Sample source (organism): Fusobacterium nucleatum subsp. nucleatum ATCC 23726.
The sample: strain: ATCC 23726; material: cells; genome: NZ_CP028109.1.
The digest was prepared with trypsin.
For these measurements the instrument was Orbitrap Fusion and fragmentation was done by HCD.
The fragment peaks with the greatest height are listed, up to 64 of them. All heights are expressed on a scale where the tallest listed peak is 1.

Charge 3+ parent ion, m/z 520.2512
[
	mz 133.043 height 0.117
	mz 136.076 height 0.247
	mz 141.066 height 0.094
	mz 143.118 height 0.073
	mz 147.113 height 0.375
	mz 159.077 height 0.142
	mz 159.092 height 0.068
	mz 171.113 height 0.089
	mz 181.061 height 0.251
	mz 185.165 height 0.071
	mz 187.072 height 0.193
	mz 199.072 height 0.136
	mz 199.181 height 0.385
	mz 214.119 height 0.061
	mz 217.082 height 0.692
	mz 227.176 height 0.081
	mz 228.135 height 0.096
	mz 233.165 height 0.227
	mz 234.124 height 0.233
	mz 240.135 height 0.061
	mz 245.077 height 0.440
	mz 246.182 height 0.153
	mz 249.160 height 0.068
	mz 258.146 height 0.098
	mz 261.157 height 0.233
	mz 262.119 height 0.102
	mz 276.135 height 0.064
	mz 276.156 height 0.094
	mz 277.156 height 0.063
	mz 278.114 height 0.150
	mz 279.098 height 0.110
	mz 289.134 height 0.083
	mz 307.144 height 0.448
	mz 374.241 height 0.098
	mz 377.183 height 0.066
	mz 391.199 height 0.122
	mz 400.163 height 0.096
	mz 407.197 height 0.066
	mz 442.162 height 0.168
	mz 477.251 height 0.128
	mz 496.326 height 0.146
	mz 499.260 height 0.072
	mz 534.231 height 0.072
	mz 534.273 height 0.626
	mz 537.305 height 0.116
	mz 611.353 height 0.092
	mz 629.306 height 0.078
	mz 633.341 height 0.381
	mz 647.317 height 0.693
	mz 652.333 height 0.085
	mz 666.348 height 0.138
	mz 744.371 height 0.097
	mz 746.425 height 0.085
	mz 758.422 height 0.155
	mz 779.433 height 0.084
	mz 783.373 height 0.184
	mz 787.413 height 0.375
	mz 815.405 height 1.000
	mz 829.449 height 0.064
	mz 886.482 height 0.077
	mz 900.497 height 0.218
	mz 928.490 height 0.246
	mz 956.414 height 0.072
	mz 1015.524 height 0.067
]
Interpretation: DELGEEQFDHIVK - tentative or DEIGEEQFDHIVK - tentative
I/L variants: identical fragment masses.
Identified fragments under the best match:
  147.113 y1+
  217.082 a2+
  245.077 b2+
  246.182 y2+
  496.326 y4+
  499.260 y8-H2O++
  611.353 y5+
  758.422 y6+
  886.482 y7+
  1015.524 y8+
Likely interfering peptide: LFRDDPAIVGGLC[Carbamidomethyl]K, charge 3, m/z 520.95; its peaks: y2+ 307.144, y4+ 477.251, y5+ 534.273, y6+ 633.341, b5+ 647.317, b6+ 744.371, y7+ 746.425, b7+ 815.405, b8+ 928.490